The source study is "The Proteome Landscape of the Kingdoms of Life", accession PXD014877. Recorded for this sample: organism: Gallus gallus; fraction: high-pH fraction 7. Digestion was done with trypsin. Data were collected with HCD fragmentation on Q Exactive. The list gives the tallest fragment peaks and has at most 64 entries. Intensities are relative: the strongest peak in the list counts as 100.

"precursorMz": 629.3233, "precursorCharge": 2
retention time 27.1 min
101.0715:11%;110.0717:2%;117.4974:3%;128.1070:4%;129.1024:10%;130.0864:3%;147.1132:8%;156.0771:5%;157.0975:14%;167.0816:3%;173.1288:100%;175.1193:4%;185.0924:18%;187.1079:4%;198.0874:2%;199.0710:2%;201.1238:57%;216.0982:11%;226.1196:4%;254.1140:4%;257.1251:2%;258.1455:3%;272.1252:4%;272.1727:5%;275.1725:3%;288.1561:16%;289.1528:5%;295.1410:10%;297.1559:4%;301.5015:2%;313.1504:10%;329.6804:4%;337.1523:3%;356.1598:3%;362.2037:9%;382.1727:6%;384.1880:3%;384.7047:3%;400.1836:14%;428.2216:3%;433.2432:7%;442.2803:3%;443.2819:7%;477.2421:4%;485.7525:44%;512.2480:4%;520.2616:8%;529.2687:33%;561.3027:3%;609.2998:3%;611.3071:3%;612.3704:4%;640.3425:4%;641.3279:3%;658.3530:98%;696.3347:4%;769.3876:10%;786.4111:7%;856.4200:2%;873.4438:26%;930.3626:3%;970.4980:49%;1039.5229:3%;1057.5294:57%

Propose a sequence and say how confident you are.
TVSPSQPQASQK [0.99]

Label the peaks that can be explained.
Imm-Q = 101.0715; y1-H2O = 129.1024; y1-NH3 = 130.0864; y1 = 147.1132; internal SP-CO = 157.0975; internal SP-H2O = 167.0816; a2 = 173.1288; internal SP = 185.0924; internal VS = 187.1079; internal SQ-H2O = 198.0874; b2 = 201.1238; internal SQ = 216.0982; internal QP = 226.1196; internal SPS-H2O = 254.1140; y2-NH3 = 258.1455; internal SPS = 272.1252; y2 = 275.1725; b3 = 288.1561; internal PSQ-H2O = 295.1410; internal PQA = 297.1559; internal PSQ = 313.1504; y6^2 = 329.6804; y3 = 362.2037; internal PQAS = 384.1880; y7-H2O^2 = 384.7047; internal SPSQ = 400.1836; y8-H2O^2 = 428.2216; y4 = 433.2432; y9-NH3^2 = 477.2421; y9^2 = 485.7525; internal PQASQ = 512.2480; y10-H2O^2 = 520.2616; y10^2 = 529.2687; y5 = 561.3027; internal PSQPQA = 609.2998; y6-H2O = 640.3425; y6-NH3 = 641.3279; y6 = 658.3530; y7-NH3 = 769.3876; y7 = 786.4111; y8-NH3 = 856.4200; y8 = 873.4438; y9 = 970.4980; y10-H2O = 1039.5229; y10 = 1057.5294